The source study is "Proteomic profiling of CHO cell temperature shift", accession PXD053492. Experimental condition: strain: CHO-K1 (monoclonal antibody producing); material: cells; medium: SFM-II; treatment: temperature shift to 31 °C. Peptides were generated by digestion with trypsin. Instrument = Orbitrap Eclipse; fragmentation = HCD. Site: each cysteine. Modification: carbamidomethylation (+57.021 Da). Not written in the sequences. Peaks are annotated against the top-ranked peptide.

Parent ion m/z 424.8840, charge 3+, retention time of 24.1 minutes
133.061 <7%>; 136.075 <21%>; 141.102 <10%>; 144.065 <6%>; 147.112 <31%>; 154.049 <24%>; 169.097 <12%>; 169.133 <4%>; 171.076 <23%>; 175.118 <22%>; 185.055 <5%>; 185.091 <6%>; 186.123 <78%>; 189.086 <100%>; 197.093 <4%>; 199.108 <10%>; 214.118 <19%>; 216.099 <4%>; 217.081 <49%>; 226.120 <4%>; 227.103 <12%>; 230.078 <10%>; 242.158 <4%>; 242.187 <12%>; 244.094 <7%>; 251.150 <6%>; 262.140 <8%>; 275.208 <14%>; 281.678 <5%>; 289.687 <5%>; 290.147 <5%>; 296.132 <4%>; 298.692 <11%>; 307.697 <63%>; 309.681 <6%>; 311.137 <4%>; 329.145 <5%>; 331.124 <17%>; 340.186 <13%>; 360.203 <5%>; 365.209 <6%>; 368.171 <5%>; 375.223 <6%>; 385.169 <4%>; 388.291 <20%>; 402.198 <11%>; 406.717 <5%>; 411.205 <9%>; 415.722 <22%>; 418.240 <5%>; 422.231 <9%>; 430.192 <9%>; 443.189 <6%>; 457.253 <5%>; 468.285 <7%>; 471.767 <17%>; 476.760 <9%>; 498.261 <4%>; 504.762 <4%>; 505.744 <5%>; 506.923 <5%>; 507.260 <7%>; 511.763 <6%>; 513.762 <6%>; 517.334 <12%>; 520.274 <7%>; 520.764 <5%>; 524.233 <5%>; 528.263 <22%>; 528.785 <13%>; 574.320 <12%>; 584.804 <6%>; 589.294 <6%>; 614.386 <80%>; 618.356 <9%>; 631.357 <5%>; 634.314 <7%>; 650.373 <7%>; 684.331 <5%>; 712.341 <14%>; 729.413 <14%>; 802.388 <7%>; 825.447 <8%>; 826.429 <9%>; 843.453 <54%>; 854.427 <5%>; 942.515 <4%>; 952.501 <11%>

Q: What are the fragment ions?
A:
* 147.112 = y1+ +K
* 275.208 = y2+ +K
* 388.291 = y3+ +L
* 517.334 = y4+ +E
* 614.386 = y5+ +P
* 307.697 = y5++
* 729.413 = y6+ +D
* 365.209 = y6++
* 843.453 = y7+ +N
* 422.231 = y7++
* 942.515 = y8+ +V
* 471.767 = y8++
* 528.785 = y9++ +N
* 217.081 = b2+ +SE
* 331.124 = b3+ +N
* 430.192 = b4+ +V
* 298.692 = y5-H2O++
* 825.447 = y7-H2O+
* 826.429 = y7-NH3+
* 520.274 = y9-NH3++
* 189.086 = a2+
* 402.198 = a4+
* 186.123 = int(NV-CO)
* 199.108 = int(PE-CO)
* 214.118 = int(NV)
* 216.099 = int(EN-CO)
* 227.103 = int(PE)
* 230.078 = int(ND)
* 242.187 = int(LK)
* 244.094 = int(EN)
* 329.145 = int(VND)
* 340.186 = int(PEL)
* 443.189 = int(NVND)

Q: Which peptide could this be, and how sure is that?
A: SENVNDPELKK, 99%